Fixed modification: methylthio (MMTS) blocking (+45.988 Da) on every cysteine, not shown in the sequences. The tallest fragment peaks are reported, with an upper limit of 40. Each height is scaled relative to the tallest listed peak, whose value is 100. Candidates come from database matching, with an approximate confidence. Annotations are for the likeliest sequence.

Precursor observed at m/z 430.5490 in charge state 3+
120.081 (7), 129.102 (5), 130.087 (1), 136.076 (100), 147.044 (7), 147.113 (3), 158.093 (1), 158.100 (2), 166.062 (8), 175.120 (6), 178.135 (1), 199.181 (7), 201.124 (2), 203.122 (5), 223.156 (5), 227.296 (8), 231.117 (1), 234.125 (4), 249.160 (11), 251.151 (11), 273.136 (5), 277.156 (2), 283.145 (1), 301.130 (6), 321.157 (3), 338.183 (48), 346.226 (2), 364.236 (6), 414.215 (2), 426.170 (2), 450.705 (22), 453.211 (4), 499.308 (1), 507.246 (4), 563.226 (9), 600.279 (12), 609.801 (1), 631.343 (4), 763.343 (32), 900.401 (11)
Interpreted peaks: y1 +R at 175.120, y2 +Y at 338.183, y3 +D at 453.211, y4 +F at 600.279, y5 +Y at 763.343, y6 +H at 900.401, y6(2+) at 450.705, y7(2+) +I at 507.246, b2 +YL at 277.156, y1-NH3 at 158.093, y2-NH3 at 321.157, a2 at 249.160, int(IH-CO) at 223.156, int(IH) at 251.151, int(HY-CO) at 273.136, int(HY) at 301.130, int(LIH) at 364.236, int(IHY) at 414.215, int(YFD) at 426.170, int(HYFD) at 563.226, immonium F at 120.081, immonium Y at 136.076
Match: YLIHYFDYR, confident, 99%
Formula: C64H84N14O15; Monoisotopic mass: 1288.6241 Da

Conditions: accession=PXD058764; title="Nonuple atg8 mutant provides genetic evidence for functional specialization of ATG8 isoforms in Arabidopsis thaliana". The biological material was derived from Arabidopsis thaliana. The sample: strain: Col-0; material: seedlings, 7-day-old; extract: streptavidin pull-down of biotinylated proteins, on-bead trypsin digest. Enzyme: trypsin. The spectra come from Orbitrap Exploris 480, and fragmentation was by HCD.